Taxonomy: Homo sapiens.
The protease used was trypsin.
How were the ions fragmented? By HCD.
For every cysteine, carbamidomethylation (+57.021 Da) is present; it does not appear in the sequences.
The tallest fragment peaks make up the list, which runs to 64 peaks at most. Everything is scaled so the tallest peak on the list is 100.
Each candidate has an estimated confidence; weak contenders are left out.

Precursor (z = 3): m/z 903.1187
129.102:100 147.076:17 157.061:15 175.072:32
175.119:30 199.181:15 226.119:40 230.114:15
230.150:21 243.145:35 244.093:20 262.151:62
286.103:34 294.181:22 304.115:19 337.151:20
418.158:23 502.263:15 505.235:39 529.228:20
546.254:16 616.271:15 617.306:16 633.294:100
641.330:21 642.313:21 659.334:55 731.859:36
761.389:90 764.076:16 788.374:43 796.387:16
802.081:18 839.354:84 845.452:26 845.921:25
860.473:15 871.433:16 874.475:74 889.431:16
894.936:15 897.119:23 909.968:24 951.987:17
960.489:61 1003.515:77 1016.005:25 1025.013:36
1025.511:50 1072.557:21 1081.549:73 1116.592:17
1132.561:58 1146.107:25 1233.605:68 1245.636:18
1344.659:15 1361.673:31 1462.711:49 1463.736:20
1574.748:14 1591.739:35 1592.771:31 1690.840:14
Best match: SSENKLETKVETQTEELKQNESR
Confidence: 0.99
Mods: none
Precursor mass error: +1.3 ppm
Bond coverage: 20 of 22
Organism: Homo sapiens
Observed mass: 2706.334 Da
Stretches of unproven order: N20-E21
Interpreted peaks:
- a2, 147.076
- b2-H2O, 157.061
- b2, 175.072
- y1, 175.119
- int TQ, 230.114
- int TK, 230.150
- int NK, 243.145
- int EN, 244.093
- y2, 262.151
- b3-H2O, 286.103
- b3, 304.115
- b4, 418.158
- y8^2+, 502.263
- y4, 505.235
- b5-NH3, 529.228
- b5, 546.254
- y5-NH3, 616.271
- y10^2+, 617.306
- y5, 633.294
- b6-H2O, 641.330
- b6-NH3, 642.313
- b6, 659.334
- y12^2+, 731.859
- y6, 761.389
- b7, 788.374
- y13^2+, 796.387
- y20^3+, 802.081
- y14^2+, 845.921
- b8-H2O, 871.433
- y7, 874.475
- b8, 889.431
- precursor-H2O^3+, 897.119
- y15^2+, 909.968
- y16-NH3^2+, 951.987
- y16^2+, 960.489
- y8, 1003.515
- y17-H2O^2+, 1016.005
- y17^2+, 1025.013
- y17^2+ iso1, 1025.511
- y18-H2O^2+, 1072.557
- y18^2+, 1081.549
- b10, 1116.592
- y9, 1132.561
- y10, 1233.605
- b11, 1245.636
- y11-NH3, 1344.659
- y11, 1361.673
- y12, 1462.711
- y13-NH3, 1574.748
- y13, 1591.739
- y14, 1690.840